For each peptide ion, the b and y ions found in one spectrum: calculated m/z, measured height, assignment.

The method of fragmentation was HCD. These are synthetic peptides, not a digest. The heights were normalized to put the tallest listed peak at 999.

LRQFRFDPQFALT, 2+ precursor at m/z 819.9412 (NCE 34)
233.150	40	y2
270.192	40	b2
398.251	10	b3
451.255	10	y4
482.262	999	b7^2+
530.788	50	b8^2+
545.319	10	b4
594.817	50	b9^2+
668.352	50	b10^2+
676.366	130	y6
701.421	20	b5
703.870	110	b11^2+
760.412	60	b12^2+
848.489	20	b6
963.516	260	b7
1369.690	20	y11

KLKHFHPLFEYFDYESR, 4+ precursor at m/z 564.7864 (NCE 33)
175.119	266	y1
242.186	50	b2
262.151	633	y2
277.632	100	y4^2+
335.146	33	y5^2+
370.281	50	b3
391.194	566	y3
396.237	67	b6^2+
408.680	50	y6^2+
426.577	17	b10^3+
444.764	33	b7^2+
501.306	200	b8^2+
554.257	799	y4
574.840	250	b9^2+
639.361	882	b10^2+
654.409	33	b5
669.284	999	y5
720.893	466	b11^2+
791.468	166	b6
794.427	50	b12^2+
816.352	200	y6
851.941	67	b13^2+
979.416	17	y7
1001.604	33	b8

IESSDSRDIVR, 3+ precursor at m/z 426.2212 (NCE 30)
175.119	130	y1
243.134	90	b2
274.187	20	y2
373.219	500	y6^2+
387.271	90	y3
430.733	30	y7^2+
474.249	40	y8^2+
502.298	30	y4
517.765	999	y9^2+
582.286	969	y10^2+

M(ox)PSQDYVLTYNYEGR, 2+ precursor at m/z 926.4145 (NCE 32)
232.140	230	y2
245.095	360	b2
332.127	60	b3
361.183	120	y3
524.246	180	y4
575.213	90	b5
638.289	310	y5
801.353	519	y6
837.345	70	b7
902.400	769	y7
1015.484	999	y8
1114.553	509	y9
1277.616	430	y10
1392.643	360	y11
1520.702	170	y12
1607.734	160	y13

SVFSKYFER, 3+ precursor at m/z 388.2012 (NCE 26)
175.119	50	y1
187.108	130	b2
304.162	20	y2
371.698	170	y5^2+
415.214	220	y6^2+
451.230	120	y3
488.748	999	y7^2+
538.282	40	y8^2+
614.293	370	y4
742.388	130	y5
829.420	110	y6

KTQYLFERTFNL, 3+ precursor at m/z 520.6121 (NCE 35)
132.102	779	y1
230.150	150	b2
246.145	100	y2
358.208	330	b3
390.206	20	y6^2+
521.272	999	b4
533.788	150	b8^2+
584.311	230	b9^2+
634.356	509	b5
650.362	110	y5
657.846	180	b10^2+
714.867	400	b11^2+
716.367	190	y11^2+
779.405	260	y6
781.424	70	b6
910.467	330	b7
926.473	340	y7
1314.684	20	b10

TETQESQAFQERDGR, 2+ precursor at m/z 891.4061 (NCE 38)
175.119	95	y1
231.098	412	b2
232.140	999	y2
332.145	63	b3
347.167	174	y3
454.223	16	y7^2+
460.204	32	b4
503.268	16	y4
553.771	32	y9^2+
589.246	16	b5
597.286	238	y10^2+
661.808	32	y11^2+
676.278	16	b6
725.837	48	y12^2+
776.361	222	y13^2+
804.337	16	b7
840.882	32	y14^2+
875.374	32	b8
978.475	32	y8
1550.672	127	b13

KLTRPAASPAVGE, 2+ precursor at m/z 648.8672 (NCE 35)
148.060	280	y1
205.082	440	y2
242.186	10	b2
304.150	170	y3
413.251	140	b8^2+
461.777	320	b9^2+
472.240	160	y5
497.296	999	b10^2+
499.335	110	b4
546.830	330	b11^2+
559.272	20	y6
575.341	80	b12^2+
596.388	10	b5
667.425	40	b6
738.462	120	b7
825.494	360	b8
922.547	20	b9
954.500	10	y10
993.584	739	b10
1055.548	100	y11
1092.652	140	b11
1149.674	30	b12
1168.632	60	y12